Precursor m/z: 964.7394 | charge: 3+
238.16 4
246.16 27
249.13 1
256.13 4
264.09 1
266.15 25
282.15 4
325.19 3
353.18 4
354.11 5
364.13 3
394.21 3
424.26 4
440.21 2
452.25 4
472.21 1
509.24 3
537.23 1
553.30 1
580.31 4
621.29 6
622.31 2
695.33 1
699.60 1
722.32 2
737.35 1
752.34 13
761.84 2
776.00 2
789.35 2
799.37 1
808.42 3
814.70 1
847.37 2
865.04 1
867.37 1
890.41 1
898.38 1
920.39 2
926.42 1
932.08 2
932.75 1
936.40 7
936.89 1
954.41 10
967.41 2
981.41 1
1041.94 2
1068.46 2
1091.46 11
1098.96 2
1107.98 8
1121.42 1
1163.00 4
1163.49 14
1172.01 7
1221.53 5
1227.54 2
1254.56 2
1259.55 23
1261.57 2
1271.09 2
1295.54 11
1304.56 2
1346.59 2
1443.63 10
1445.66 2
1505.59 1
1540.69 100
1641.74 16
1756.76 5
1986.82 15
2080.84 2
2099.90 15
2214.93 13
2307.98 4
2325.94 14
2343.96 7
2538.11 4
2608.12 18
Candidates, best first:
#1 SVS[+79.9663]PVQDLDDDTPPSPAHSDMPYDAR (95%)
Chemical formula: C118H179N32O49PS
Calculated monoisotopic mass: 2891.1957 Da
Bonds covered: 19 of 25
Fragment matches:
  246.16 y2
  256.13 b3-H3PO4
  282.15 internal PPS
  325.19 internal PVQ
  353.18 b4-H3PO4
  354.11 b3
  364.13 internal VS[+79.9663]P
  440.21 internal PVQD
  452.25 b5-H3PO4
  472.21 internal QDLD
  537.23 y9-H2O²⁺
  553.30 internal PVQDL
  580.31 b6-H3PO4
  621.29 y5
  695.33 b7-H3PO4
  722.32 y13²⁺
  752.34 y6
  761.84 y14-H2O²⁺
  808.42 b8-H3PO4
  867.37 y7
  932.08 p-H3PO4³⁺
  936.40 y17²⁺
  954.41 y8
  1041.94 y19-NH3²⁺
  1091.46 y9
  1098.96 y20-H2O²⁺
  1107.98 y20²⁺
  1163.00 y21-H2O²⁺
  1163.49 y21-NH3²⁺
  1172.01 y21²⁺
  1221.53 y22²⁺
  1254.56 b12-H3PO4
  1259.55 y11
  1304.56 y24-H3PO4²⁺
  1346.59 y12
  1443.63 y13
  1540.69 y14
  1641.74 y15
  1756.76 y16
  1986.82 y18
  2099.90 y19
  2214.93 y20
  2325.94 y21-NH3
  2608.12 y24-H3PO4

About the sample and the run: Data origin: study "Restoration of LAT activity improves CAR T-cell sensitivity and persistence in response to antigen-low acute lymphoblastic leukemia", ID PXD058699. The sample is from Homo sapiens. The protein sample was treated with trypsin for digestion. The instrument used was Q Exactive HF-X. Processing: isotope clusters collapsed and converted to charge 1; other peaks left as measured.